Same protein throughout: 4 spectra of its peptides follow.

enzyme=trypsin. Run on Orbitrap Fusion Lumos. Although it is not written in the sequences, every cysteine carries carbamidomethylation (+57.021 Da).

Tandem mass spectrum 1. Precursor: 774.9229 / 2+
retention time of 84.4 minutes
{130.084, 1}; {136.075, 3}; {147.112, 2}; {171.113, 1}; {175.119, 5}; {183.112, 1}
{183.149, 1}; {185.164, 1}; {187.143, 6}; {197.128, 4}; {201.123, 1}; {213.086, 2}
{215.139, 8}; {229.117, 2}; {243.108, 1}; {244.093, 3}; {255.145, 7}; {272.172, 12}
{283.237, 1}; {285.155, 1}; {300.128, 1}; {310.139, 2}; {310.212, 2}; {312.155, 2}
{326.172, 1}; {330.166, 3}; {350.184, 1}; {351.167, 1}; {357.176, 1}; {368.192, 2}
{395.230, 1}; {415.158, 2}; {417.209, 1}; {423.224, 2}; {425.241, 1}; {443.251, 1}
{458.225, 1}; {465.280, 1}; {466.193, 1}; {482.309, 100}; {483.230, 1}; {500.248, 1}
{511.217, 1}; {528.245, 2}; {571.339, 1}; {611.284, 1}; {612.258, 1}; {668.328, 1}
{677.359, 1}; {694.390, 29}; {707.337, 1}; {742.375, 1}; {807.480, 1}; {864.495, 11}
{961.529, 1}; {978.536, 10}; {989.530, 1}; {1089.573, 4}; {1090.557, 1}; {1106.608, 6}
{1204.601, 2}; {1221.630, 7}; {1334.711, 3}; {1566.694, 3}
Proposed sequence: LTLDQNGIPDPIPR (near certain, 99%)
Peak annotations:
internal-GI	171.113
y1	175.119
a2	187.143
b2-18	197.128
internal-LD-28	201.123
internal-PD	213.086
b2	215.139
internal-LD	229.117
internal-QN	243.108
internal-DQ	244.093
y2-17	255.145
y2	272.172
internal-NGI	285.155
internal-QNG	300.128
internal-PDP	310.139
b3-18	310.212
internal-TLD-18	312.155
internal-IPD	326.172
internal-TLD	330.166
internal-LDQ	357.176
y7-18(2+)	395.230
internal-DQNG	415.158
internal-IPDP	423.224
b4-18	425.241
b4	443.251
internal-TLDQ	458.225
y4-17	465.280
y4	482.309
b6-17	668.328
y6-17	677.359
y6	694.390
b7	742.375
y7	807.480
y8	864.495
y9	978.536
y10-17	1089.573
y10	1106.608
y11-17	1204.601
y11	1221.630
y12	1334.711

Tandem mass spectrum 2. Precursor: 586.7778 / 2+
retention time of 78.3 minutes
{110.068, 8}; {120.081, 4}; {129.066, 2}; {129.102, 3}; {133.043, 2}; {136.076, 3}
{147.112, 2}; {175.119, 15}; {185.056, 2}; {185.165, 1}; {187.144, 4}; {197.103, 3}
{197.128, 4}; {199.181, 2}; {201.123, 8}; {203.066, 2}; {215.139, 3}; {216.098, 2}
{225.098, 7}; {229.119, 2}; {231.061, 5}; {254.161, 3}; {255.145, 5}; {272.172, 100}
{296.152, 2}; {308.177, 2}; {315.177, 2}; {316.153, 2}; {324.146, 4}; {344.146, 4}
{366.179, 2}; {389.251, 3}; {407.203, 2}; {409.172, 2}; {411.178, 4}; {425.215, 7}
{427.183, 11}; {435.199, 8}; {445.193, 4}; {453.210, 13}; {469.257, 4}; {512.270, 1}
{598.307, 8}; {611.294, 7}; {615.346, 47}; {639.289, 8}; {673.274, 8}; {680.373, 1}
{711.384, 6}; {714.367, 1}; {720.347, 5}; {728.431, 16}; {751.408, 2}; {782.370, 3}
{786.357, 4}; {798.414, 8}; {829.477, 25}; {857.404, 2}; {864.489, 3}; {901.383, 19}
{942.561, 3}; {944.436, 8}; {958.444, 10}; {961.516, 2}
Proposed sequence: DISHWFDPR (near certain, 99%)
Peak annotations:
Imm-F	120.081
y1	175.119
internal-SH-28	197.103
a2	201.123
internal-SH	225.098
b2	229.119
y2-18	254.161
y2-17	255.145
y2	272.172
internal-HW-28	296.152
b3	316.153
internal-HW	324.146
internal-SHW	411.178
a4	425.215
b4-18	435.199
b4	453.210
a5	611.294
b5	639.289
y5	720.347
b6	786.357
y6	857.404
b7	901.383
y7	944.436

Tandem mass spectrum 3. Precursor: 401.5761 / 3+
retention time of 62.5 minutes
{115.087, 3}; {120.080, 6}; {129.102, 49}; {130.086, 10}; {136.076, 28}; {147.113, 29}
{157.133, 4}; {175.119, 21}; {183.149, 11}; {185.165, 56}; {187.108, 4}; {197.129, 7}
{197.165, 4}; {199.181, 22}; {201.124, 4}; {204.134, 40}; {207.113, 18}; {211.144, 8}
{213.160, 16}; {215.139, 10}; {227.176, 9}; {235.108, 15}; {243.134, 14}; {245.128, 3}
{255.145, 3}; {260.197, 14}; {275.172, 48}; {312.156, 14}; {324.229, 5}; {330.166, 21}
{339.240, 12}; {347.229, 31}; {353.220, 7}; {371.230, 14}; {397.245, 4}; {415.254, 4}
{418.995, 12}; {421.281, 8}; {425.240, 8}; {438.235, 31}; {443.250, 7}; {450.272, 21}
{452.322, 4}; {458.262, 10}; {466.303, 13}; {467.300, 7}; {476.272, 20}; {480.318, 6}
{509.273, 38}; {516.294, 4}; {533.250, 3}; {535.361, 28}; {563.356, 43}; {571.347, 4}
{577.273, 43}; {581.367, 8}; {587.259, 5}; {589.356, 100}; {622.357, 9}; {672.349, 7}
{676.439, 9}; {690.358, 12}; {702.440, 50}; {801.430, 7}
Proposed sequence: EIKPILAYAGK (near certain, 99%)
Peak annotations:
y1-18	129.102
y1-17	130.086
Imm-Y	136.076
y1	147.113
y2-17	187.108
y2	204.134
a2	215.139
b2	243.134
y3	275.172
internal-PIL	324.229
internal-IKP	339.240
b3-18	353.220
b3	371.230
y4	438.235
b4-18	450.272
internal-IKPI	452.322
y5	509.273
b5-18	563.356
b5	581.367
y6	622.357
b6-18	676.439

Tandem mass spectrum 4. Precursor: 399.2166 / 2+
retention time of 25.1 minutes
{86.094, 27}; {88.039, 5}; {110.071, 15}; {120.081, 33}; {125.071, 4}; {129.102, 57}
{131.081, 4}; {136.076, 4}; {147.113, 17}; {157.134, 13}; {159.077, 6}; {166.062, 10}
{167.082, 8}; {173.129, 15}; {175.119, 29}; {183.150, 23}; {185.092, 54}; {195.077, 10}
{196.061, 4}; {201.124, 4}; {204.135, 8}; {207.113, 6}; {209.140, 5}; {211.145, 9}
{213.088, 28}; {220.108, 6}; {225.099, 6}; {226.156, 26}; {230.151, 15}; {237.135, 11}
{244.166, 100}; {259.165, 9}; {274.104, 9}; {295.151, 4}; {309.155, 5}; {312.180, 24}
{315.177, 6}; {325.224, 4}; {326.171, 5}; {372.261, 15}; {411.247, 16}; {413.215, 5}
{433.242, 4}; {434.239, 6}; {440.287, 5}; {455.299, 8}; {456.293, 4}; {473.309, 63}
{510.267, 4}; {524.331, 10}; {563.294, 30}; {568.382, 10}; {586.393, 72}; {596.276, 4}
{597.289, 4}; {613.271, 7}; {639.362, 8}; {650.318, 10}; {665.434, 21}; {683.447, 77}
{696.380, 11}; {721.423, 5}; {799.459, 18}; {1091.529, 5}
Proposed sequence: TGDIVHR (near certain, 99%)
Peak annotations:
Imm-D	88.039
Imm-H	110.071
a2	131.081
b2	159.077
y1	175.119
b3	274.104
y2-17	295.151
y2	312.180
y3	411.247
y4	524.331
y5	639.362
y6	696.380
Another precursor seems to contribute: DPLTKPK/2 at m/z 399.74, with y1 147.113, b2 213.088, y2 244.166, b3 326.171, y3 372.261, y4 473.309, y5 586.393, y6 683.447

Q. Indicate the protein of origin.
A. Cytochrome b5 domain-containing protein 1 (g.11296, A0A1B6FRZ1, Cuerna arida).

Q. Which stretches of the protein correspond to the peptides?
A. EIKPILAYAGK (71-81), DISHWFDPR (82-90), TGDIVHR (91-97), LTLDQNGIPDPIPR (203-216).

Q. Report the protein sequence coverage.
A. The sequence coverage is 41 of 240 residues, equal to 17%.